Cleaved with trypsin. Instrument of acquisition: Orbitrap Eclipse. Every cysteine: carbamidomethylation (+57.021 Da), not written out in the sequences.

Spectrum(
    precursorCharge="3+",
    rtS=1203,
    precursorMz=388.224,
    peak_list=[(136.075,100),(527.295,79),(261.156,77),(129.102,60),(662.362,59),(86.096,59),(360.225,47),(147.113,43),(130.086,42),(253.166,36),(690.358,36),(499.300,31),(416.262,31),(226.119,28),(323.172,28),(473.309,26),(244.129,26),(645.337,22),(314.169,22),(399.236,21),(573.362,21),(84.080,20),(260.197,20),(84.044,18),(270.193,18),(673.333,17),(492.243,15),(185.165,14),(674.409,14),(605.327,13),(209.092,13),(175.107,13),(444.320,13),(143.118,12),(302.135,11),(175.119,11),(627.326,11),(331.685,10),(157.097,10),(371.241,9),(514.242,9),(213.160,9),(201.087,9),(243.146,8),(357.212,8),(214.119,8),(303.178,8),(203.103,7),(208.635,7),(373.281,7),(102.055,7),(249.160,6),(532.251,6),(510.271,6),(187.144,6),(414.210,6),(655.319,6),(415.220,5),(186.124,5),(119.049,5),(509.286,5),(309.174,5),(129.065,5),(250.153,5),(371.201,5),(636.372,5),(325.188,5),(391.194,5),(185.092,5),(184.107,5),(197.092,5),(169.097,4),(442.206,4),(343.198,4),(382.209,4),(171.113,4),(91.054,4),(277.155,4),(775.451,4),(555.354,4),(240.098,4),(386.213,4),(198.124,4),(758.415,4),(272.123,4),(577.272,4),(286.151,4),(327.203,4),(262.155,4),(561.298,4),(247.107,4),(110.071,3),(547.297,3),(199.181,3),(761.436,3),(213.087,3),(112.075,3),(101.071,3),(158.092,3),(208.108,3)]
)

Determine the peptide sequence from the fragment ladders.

Precursor at m/z 388.224 and 3+, hence neutral mass 1161.650 Da.

y fragments, read from the C-terminus, starting with one water and one proton (19.018):
y1 147.113: +128.095 = K
y2 261.156: +114.043 = N
y3 360.225: +99.069 = V
y4 473.309: +113.084 = L/I
y5 636.372: +163.063 = Y
From the last y ion up to MH+: 526.29 = an unresolved gap

b series | from N-terminus | start H+ (1.007):
b2 270.193: +269.186 = a gap (could be L/I + R, in either order)
b3 399.236: +129.043 = E
b4 527.295: +128.059 = Q
b5 690.358: +163.063 = Y

These singly charged ions give only part of the sequence: (269.186 Da)EQYLVNK. Any L could be I.

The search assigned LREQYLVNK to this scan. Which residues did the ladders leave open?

LR weighs 269.185, for the gap of 269.186.
The whole peptide comes to 1161.651 Da, against 1161.650 measured.

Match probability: 99%
Annotation: 147.113: y(1), 261.156: y(2), 360.225: y(3), 473.309: y(4), 636.372: y(5), 270.193: b(2), 399.236: b(3), 527.295: b(4), 690.358: b(5), 129.102: y(1)-H2O, 130.086: y(1)-NH3, 243.146: y(2)-H2O, 244.129: y(2)-NH3, 343.198: y(3)-NH3, 253.166: b(2)-NH3, 382.209: b(3)-NH3, 509.286: b(4)-H2O, 510.271: b(4)-NH3, 673.333: b(5)-NH3, 371.241: a(3), 499.300: a(4), 662.362: a(5), 185.165: int. LV-CO, 186.124: int. VN-CO, 213.160: int. LV, 214.119: int. VN, 249.160: int. YL-CO, 277.155: int. YL, 286.151: int. RE, 327.203: int. LVN, 414.210: int. REQ, 577.272: int. REQY, 84.044: Imm-E-H2O, 84.080: Imm-K-NH3, 86.096: Imm-L/I, 101.071: Imm-Q, 102.055: Imm-E, 136.075: Imm-Y
Likely also present: TTEALLK/2 at m/z 388.23, with 203.103: b(2), 260.197: y(2), 373.281: y(3), 444.320: y(4), 573.362: y(5), 674.409: y(6)